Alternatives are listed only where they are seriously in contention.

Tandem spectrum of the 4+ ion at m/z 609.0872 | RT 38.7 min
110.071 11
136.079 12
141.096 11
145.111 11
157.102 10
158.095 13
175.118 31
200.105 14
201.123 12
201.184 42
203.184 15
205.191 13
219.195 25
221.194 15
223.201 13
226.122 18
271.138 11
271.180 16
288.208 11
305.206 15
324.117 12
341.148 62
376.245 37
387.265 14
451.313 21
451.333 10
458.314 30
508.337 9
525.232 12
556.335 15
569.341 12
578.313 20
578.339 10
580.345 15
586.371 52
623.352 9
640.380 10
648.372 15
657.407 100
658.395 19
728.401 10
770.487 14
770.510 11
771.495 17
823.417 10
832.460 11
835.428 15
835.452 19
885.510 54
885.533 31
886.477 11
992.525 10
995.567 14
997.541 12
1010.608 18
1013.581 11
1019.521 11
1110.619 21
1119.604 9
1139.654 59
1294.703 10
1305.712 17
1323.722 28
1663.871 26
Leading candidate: (+304.21)-ASDK(+304.21)EPSPQDIAQAVLR, 90%
Modifications: an iTRAQ 8-plex tag on the N-terminus and an iTRAQ 8-plex tag on K4
Formula: C91[13C]14H177N29[15N]2O34
Precursor error: -11.8 ppm
Explained intensity: 57%
Protein match: Ring finger protein 213 (RNF213, A0ABI7Z923)
Taxon: Felis catus
Measured neutral mass: 2432.320 Da
Residues whose order the peaks leave open: S2-D3, P6-S7
Ion assignments: y1 175.118, y2 288.208, y3 387.265, y4 458.314, y5 586.371, y6 657.407, y7 770.487, y8 885.510, y9 1013.581, y10 1110.619, y12 1294.703, b1 376.245, b3 578.313, b4 1010.608, b5 1139.654, b7 1323.722, b10 1663.871, y1-NH3 158.095, y2-NH3 271.180, y5-NH3 569.341, y6-NH3 640.380, y9-H2O 995.567, b7-H2O 1305.712, AQ internal 200.105, AQA internal 271.138, PQD internal 341.148, PSPQD internal 525.232

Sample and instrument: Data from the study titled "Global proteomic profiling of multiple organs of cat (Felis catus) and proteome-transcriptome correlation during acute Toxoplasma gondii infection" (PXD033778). Sampled organism(s): Felis catus. The digestion used trypsin. Instrument: TripleTOF 5600.